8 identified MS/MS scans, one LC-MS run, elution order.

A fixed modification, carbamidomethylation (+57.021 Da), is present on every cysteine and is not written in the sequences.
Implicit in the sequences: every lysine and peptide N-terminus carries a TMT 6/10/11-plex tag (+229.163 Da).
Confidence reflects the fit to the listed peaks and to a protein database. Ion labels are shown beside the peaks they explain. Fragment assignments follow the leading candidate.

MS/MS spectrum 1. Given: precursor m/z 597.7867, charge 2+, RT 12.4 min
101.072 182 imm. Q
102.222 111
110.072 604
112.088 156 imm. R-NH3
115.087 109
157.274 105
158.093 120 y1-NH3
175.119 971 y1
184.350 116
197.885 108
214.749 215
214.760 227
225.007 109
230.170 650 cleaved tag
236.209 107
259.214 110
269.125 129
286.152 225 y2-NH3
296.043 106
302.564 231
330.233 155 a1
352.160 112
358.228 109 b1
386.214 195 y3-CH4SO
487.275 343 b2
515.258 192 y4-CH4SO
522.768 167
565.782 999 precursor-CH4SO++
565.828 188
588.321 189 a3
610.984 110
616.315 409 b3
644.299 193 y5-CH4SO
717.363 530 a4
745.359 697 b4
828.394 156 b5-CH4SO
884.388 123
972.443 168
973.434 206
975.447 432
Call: QEEEM[Oxidation]QR (high, 99%)
Mods: oxidation on M5 | Molecular formula: C44[13C]4H80N13[15N]O19S | Precursor mass error: +3.3 ppm | Protein's organism: Mus musculus | Order taken from the database: M5-Q6

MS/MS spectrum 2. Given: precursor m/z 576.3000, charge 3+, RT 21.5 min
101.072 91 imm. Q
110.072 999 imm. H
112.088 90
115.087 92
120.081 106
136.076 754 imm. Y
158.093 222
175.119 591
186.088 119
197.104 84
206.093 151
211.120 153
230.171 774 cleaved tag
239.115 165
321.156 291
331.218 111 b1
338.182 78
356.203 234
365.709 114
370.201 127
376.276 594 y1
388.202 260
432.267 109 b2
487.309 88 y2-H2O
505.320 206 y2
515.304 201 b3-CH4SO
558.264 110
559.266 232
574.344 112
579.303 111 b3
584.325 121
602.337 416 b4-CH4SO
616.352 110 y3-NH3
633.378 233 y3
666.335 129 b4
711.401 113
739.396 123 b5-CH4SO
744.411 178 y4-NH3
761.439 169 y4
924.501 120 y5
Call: TTM[Oxidation]SHYQQEK (high, 99%)
Mods: oxidation on M3 | Molecular formula: C68[13C]8H121N17[15N]2O24S | Precursor mass error: +1.2 ppm | Protein's organism: Mus musculus | Order taken from the database: none

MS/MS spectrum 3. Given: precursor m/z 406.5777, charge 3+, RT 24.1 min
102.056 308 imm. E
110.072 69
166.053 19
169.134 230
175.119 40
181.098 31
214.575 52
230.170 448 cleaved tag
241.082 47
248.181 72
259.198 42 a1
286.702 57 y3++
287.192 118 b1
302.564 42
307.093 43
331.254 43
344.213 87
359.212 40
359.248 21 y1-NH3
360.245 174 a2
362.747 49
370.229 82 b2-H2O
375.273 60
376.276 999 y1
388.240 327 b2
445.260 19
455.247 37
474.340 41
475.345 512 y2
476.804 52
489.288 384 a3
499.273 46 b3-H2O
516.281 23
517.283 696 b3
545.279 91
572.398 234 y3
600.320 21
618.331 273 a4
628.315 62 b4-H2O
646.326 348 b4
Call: GTEEPVK (high, 99%)
Mods: only the fixed ones | Molecular formula: C48[13C]8H94N10[15N]2O17 | Precursor mass error: +3.6 ppm | Protein's organism: Mus musculus | Order taken from the database: none

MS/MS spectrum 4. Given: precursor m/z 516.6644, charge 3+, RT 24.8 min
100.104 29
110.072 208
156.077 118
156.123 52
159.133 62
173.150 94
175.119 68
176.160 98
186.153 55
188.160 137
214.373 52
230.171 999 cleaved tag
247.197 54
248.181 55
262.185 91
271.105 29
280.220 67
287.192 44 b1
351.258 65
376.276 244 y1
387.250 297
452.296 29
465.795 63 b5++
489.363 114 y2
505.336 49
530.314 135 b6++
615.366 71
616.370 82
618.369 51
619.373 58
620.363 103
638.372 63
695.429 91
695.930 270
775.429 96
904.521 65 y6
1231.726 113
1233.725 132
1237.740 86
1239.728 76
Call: GKTGQELK (fairly high, 90%)
Mods: only the fixed ones | Molecular formula: C60[13C]12H125N14[15N]3O19 | Precursor mass error: +4.0 ppm | Protein's organism: Mus musculus | Order taken from the database: T3-Q5

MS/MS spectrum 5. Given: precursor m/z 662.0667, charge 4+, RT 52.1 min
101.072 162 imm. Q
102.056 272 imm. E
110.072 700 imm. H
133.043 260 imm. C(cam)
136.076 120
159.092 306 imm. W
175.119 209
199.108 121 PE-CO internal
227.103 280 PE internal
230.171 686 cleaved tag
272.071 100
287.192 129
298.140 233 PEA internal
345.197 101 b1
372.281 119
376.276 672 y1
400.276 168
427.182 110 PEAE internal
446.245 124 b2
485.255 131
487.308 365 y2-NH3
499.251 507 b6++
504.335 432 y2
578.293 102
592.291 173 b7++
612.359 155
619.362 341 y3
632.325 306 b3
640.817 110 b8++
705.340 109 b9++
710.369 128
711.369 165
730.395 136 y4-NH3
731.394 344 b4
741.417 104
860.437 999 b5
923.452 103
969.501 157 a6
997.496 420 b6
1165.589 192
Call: DTWVEHWPEAEECQDQK (high, 99%)
Mods: only the fixed ones | Molecular formula: C110[13C]8H171N27[15N]2O38S | Precursor mass error: +4.1 ppm | Protein's organism: Mus musculus | Order taken from the database: A10-Q14

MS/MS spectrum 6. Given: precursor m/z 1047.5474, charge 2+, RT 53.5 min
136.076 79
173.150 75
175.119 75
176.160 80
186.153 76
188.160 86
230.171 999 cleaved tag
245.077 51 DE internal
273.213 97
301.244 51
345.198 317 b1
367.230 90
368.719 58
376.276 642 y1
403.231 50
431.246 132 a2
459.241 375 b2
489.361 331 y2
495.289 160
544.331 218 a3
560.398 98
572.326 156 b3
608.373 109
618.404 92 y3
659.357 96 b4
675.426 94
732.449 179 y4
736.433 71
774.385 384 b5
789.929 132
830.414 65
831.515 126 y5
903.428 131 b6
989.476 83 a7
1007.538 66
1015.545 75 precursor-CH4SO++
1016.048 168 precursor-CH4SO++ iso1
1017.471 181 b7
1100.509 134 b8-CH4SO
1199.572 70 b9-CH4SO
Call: DNISDENM[Oxidation]VVNELK (high, 99%)
Mods: oxidation on M8 | Molecular formula: C82[13C]8H150N20[15N]2O32S | Precursor mass error: +4.1 ppm | Protein's organism: Mus musculus | Order taken from the database: M8-V9

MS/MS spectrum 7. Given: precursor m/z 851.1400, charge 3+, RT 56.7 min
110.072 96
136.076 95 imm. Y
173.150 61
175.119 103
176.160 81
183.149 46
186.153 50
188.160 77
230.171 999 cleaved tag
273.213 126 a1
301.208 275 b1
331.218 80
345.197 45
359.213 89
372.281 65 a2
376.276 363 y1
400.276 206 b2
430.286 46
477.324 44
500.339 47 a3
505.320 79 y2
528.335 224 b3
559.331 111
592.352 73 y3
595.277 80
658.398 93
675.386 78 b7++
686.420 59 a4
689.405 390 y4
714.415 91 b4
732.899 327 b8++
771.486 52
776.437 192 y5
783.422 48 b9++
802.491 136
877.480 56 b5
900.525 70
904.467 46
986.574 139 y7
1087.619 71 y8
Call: AVQWYKDDTPLSPSEK (high, 99%)
Mods: only the fixed ones | Molecular formula: C108[13C]12H186N23[15N]3O34 | Precursor mass error: +1.7 ppm | Protein's organism: Mus musculus | Order taken from the database: K6-D7, P10-L11

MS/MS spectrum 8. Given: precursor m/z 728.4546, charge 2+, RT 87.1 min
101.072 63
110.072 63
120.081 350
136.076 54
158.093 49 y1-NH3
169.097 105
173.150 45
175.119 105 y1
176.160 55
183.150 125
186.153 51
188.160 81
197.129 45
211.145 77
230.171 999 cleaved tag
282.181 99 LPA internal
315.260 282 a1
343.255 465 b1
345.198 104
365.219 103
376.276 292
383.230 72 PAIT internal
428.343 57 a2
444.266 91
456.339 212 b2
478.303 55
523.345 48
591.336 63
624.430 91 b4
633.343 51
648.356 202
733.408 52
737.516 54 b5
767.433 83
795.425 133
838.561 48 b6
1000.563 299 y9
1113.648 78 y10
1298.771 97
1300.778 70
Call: LLPAITILGCR (high, 99%)
Mods: only the fixed ones | Molecular formula: C63[13C]4H119N16[15N]O16S | Precursor mass error: +6.9 ppm | Protein's organism: Mus musculus | Order taken from the database: P3-A4, I7-C10

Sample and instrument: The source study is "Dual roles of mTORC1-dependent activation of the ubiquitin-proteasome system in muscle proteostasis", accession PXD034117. The sample was taken from Mus musculus. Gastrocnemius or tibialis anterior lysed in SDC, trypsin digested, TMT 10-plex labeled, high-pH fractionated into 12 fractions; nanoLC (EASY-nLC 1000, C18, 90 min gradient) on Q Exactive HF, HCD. Experimental condition: material: skeletal muscle. Proteins were cut into peptides with trypsin. These spectra were measured on Q Exactive HF.